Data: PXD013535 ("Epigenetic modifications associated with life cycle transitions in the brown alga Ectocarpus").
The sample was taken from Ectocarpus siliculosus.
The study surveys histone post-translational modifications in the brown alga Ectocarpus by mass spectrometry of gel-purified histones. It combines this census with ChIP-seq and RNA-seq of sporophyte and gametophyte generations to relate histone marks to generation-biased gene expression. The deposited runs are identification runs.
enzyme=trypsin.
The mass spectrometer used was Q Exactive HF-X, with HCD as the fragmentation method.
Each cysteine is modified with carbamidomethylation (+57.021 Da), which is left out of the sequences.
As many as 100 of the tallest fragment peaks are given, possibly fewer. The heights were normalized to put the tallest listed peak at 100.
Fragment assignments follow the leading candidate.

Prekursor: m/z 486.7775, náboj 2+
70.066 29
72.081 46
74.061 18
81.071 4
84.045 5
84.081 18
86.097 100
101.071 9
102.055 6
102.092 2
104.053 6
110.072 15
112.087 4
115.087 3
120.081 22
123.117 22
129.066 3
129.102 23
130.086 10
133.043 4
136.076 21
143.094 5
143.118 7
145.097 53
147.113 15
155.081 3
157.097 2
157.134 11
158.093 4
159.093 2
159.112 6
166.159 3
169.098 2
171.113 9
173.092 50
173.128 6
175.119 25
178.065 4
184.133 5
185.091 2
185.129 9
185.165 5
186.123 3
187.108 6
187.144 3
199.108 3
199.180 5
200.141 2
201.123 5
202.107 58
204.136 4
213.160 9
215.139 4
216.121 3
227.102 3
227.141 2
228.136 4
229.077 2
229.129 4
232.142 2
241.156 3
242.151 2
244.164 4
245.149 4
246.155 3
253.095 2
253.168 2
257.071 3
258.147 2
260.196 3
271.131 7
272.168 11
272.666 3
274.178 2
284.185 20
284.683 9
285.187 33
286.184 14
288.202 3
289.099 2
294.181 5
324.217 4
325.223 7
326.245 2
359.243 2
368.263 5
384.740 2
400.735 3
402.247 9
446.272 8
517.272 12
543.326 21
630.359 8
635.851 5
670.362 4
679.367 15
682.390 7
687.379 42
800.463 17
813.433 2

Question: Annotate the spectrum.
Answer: 175.119 [y1+] | 288.202 [y2+] | 402.247 [y3+] | 517.272 [y4+] | 630.359 [y5+] | 687.379 [y6+] | 800.463 [y7+] | 400.735 [y7++] | 173.092 [b2+] | 158.093 [y1-NH3+] | 155.081 [b2-H2O+] | 74.061 [a1+] | 145.097 [a2+] | 242.151 [internal ALG] | 86.097 [Imm-L/I] | 112.087 [Imm-R-NH3]

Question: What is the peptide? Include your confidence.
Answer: TALGIDNIR
Reliability: confident, 99%

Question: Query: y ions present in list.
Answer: y1, y2, y3, y4, y5, y6 and y7.

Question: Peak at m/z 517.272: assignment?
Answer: Ion y4+ is the peak at m/z 517.272: the last 4 residues (DNIR), charge 1+.

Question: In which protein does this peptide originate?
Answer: PCI domain-containing protein (Esi_0279_0034, D7FUU8), residues 70 to 78.

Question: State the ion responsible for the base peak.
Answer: The peak at m/z 86.097 is assigned to Imm-L/I, which represents the immonium ion of leucine or isoleucine.